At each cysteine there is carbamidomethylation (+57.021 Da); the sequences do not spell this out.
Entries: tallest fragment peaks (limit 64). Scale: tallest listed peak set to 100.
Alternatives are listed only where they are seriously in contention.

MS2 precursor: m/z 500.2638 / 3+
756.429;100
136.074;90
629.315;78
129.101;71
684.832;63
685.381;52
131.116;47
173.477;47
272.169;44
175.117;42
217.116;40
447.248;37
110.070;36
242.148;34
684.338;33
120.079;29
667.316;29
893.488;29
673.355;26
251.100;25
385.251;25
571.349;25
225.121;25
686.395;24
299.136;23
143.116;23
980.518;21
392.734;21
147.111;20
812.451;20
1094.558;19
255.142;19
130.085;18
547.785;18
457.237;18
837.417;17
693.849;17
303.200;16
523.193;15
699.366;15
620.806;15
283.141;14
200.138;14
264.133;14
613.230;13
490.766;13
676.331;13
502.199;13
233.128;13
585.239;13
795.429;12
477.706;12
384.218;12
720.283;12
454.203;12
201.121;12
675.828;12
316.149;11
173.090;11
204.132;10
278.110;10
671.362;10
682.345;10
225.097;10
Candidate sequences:
- IQYNSHANSVLPR (confidence 0.99)
Mods: none; Chemical formula: C65H103N21O20; Error: +0.5 ppm; Intensity explained: 49%; Cleavages seen: 9 of 12; Observed mass: 1497.770 Da; Order not fixed by the main ion series: I1-Q2, A7-N8, S9-V10
Annotation: 175.117 y1, 272.169 y2, 385.251 y3, 571.349 y5, 756.429 y7, 893.488 y8, 447.248 y8(2+), 980.518 y9, 490.766 y9(2+), 1094.558 y10, 547.785 y10(2+), 629.315 y11(2+), 242.148 b2, 255.142 y2-17, 620.806 y11-17(2+), 684.338 y12-18(2+), 684.832 y12-17(2+), 225.121 b2-17, 225.097 internal SH, 278.110 internal YN, 502.199 internal YNSH, 110.070 immonium H, 136.074 immonium Y

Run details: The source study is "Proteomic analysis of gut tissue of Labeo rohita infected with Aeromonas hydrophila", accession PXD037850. Organism(s): Labeo rohita. Protease for the digest: trypsin. The measurements used Orbitrap Fusion as the mass spectrometer and HCD for fragmentation.